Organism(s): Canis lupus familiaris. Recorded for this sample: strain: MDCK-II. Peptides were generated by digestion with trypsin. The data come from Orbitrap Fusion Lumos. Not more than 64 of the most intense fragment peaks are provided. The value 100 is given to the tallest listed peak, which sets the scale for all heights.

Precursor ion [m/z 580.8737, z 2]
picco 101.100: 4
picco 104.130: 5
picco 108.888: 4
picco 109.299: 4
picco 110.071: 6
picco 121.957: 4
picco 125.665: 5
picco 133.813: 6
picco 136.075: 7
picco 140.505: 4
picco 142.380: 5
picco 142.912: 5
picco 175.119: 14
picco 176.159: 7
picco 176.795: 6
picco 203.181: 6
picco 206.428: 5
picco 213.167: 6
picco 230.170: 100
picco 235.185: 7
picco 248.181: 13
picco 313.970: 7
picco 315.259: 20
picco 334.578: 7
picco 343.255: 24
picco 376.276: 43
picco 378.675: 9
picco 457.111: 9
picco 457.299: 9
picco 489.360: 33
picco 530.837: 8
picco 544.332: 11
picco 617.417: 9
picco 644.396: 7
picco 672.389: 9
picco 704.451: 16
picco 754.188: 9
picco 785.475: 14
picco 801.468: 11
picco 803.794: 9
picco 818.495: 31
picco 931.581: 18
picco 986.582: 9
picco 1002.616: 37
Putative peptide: [+229.1629]-LGGSQLK[+229.1629]
Probability: 0.55
Next best: [+229.1629]-GLGSQLK[+229.1629] - 0.20
Annotation (first sequence):
intact tag	230.17
a1	315.26
b1	343.26
y1	376.28
b3	457.30
y2	489.36
b4	544.33
y3	617.42
a5	644.40
b5	672.39
y4	704.45
b6	785.48
y6-NH3	801.47
y6	818.50